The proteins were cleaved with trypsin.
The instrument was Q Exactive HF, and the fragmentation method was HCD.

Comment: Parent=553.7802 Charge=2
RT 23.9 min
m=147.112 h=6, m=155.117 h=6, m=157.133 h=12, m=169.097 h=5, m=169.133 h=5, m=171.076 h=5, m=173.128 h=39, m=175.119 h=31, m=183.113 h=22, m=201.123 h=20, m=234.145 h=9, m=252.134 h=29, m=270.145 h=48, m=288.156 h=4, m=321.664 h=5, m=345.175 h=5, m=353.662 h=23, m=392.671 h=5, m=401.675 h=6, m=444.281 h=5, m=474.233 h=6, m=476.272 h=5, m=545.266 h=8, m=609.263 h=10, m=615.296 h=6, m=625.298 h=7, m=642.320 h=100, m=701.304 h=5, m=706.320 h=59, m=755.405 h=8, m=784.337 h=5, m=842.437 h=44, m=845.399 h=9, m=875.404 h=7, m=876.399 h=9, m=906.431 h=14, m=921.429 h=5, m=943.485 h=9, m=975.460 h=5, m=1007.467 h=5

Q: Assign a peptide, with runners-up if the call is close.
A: VTSLPAM(+15.99)TDR
Chance of being right: 0.99
Also possible: none

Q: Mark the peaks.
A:
- 175.119: y1
- 609.263: y5
- 706.320: y6
- 353.662: y6++
- 906.431: y8
- 1007.467: y9
- 201.123: b2
- 288.156: b3
- 474.233: y4-CH4SO
- 642.320: y6-CH4SO
- 321.664: y6-CH4SO++
- 755.405: y7-CH4SO
- 842.437: y8-CH4SO
- 943.485: y9-CH4SO
- 183.113: b2-H2O
- 270.145: b3-H2O
- 173.128: a2
- 545.266: precursor-NH3++
- 169.097: internal PA